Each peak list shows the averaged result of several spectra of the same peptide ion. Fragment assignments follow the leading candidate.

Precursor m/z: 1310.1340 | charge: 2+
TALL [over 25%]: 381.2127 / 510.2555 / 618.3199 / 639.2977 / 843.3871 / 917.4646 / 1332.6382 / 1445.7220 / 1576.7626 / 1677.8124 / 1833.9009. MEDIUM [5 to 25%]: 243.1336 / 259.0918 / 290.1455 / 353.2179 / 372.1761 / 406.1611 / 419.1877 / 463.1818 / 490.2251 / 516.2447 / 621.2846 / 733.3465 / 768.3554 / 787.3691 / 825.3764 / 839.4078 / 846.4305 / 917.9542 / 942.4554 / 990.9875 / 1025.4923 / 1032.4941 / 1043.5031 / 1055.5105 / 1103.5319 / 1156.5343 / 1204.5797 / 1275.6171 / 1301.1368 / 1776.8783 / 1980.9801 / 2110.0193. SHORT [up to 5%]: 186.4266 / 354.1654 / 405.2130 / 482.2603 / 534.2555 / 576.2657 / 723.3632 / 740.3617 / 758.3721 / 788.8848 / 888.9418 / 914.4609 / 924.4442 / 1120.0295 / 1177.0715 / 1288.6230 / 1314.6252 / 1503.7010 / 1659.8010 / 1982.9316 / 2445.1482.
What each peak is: internal LE (243.1336) | internal EE (259.0918) | y(2) (290.1455) | a(4) (353.2179) | internal LEE-H2O (354.1654) | internal LEE (372.1761) | b(4) (381.2127) | internal FGVT (405.2130) | internal EEF (406.1611) | y(3) (419.1877) | internal EEFG (463.1818) | a(5) (482.2603) | y(4) (490.2251) | b(5) (510.2555) | y(5) (618.3199) | b(6)-H2O (621.2846) | b(6) (639.2977) | y(14)(2+) (723.3632) | y(6) (733.3465) | b(7)-H2O (768.3554) | y(15)(2+) (788.8848) | b(8)-H2O (825.3764) | y(16)(2+) (839.4078) | b(8) (843.3871) | y(7) (846.4305) | y(17)(2+) (888.9418) | a(9) (914.4609) | y(8) (917.4646) | b(9)-H2O (924.4442) | b(9) (942.4554) | y(19)(2+) (990.9875) | b(10)-H2O (1025.4923) | y(9) (1032.4941) | b(10) (1043.5031) | y(20)(2+) (1055.5105) | y(10) (1103.5319) | y(21)(2+) (1120.0295) | b(11)-H2O (1156.5343) | y(11) (1204.5797) | y(12) (1275.6171) | parent-H2O(2+) (1301.1368) | y(13)-H2O (1314.6252) | y(13) (1332.6382) | y(14) (1445.7220) | y(15) (1576.7626) | y(16)-H2O (1659.8010) | y(16) (1677.8124) | y(17) (1776.8783) | y(18) (1833.9009) | y(19) (1980.9801) | y(20) (2110.0193) | b(24) (2445.1482)
ID: Q(pyro)GVLEEFGVTMIGATADAIDKAEDR
Confidence: near certain
Alternative assignments: none found
Formula: C112H179N29O41S | Share of listed intensity explained: 94% | Backbone bonds with an ion: 21 of 24 | Stretches of unproven order: Q1-L4

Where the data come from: Sample species: Escherichia coli. Fragment ions were generated by HCD.